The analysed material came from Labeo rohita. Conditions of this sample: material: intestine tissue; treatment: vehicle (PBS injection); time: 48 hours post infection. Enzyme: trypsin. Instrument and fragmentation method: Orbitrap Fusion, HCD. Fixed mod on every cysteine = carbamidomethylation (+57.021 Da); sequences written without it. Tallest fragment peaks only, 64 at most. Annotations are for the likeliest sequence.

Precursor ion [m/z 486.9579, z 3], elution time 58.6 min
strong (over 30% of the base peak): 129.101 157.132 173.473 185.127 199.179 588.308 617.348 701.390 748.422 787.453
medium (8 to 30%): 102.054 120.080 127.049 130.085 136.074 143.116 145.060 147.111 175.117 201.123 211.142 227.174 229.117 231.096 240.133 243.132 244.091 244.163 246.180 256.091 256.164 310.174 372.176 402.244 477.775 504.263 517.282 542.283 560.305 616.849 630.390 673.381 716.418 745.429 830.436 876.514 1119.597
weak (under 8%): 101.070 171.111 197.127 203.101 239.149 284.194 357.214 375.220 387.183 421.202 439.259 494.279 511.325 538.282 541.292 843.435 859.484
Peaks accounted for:
  101.070 immonium Q
  102.054 immonium E
  129.101 y1-H2O
  130.085 y1-NH3
  136.074 immonium Y
  147.111 y1
  199.179 a2
  227.174 b2
  310.174 y2
  421.202 y3-H2O
  494.279 y8-NH3(2+)
  538.282 y4
  560.305 y9(2+)
  616.849 y10(2+)
  673.381 y11(2+)
  748.422 y6
  859.484 y7-NH3
  876.514 y7
  1119.597 y9
First choice: ILLDQKPLVEYK 0.99
PTMs: none | Matched intensity: 31% | Backbone bonds with an ion: 8 of 11 | Residues the ladder does not order: D4-Q5, P7-L8, V9-E10
Probably mixed in: ALAVLEEVK [z=2] - b2 185.127, y2 246.180, b3 256.164, y3 375.220, y4 504.263, y5 617.348, y6 716.418, y7 787.453